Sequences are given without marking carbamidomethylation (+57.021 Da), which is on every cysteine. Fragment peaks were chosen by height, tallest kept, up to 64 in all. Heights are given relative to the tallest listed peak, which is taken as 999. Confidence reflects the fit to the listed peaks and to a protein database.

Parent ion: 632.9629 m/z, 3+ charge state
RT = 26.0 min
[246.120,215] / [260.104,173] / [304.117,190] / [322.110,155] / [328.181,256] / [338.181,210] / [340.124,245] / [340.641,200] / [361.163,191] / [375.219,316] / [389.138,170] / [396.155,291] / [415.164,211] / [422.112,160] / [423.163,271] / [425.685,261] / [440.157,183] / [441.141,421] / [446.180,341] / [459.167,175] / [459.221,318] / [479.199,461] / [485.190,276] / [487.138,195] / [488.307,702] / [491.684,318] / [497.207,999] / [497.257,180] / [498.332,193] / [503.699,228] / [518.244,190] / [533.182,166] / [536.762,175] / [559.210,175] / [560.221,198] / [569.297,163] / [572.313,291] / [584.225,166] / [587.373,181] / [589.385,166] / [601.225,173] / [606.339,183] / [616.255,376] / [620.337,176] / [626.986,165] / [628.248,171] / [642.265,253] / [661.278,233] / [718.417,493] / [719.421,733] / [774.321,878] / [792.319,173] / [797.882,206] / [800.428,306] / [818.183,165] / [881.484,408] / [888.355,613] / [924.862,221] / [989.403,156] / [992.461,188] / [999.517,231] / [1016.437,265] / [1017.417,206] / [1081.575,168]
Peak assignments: {"375.219": "y3 +DLK", "488.307": "y4 +L", "587.373": "y5 +V", "718.417": "y6 +M", "881.484": "y7 +Y", "396.155": "b4", "497.207": "b5 +T", "774.321": "b7 +YN", "888.355": "b8 +N", "1016.437": "b9 +Q", "322.110": "b3-NH3", "479.199": "b5-H2O", "642.265": "b6-H2O"}
Proposed sequence: HNSGTYNNQYMVLDLK
Reliability: very strong, 99%
Other possibilities: none
Modified residues: none | Monoisotopic mass: 1895.8836 Da | Precursor mass error: -8.8 ppm | Matched intensity: 34% | Source protein: Phospholipase B-like 1 (Plbd1, Q8VCI0) | Location: 347-362 | Taxon: Mus musculus | Measured neutral mass: 1895.867 Da

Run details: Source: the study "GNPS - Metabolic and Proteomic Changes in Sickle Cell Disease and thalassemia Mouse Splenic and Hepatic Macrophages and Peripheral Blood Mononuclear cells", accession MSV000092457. Sample species: Mus musculus. Conditions of this sample: material: spleen macrophages; health: beta-thalassemia; genotype: Hbbth3/+ (heterozygous beta1/beta2 globin deletion). Digestion: trypsin. Data acquired on timsTOF Pro 2.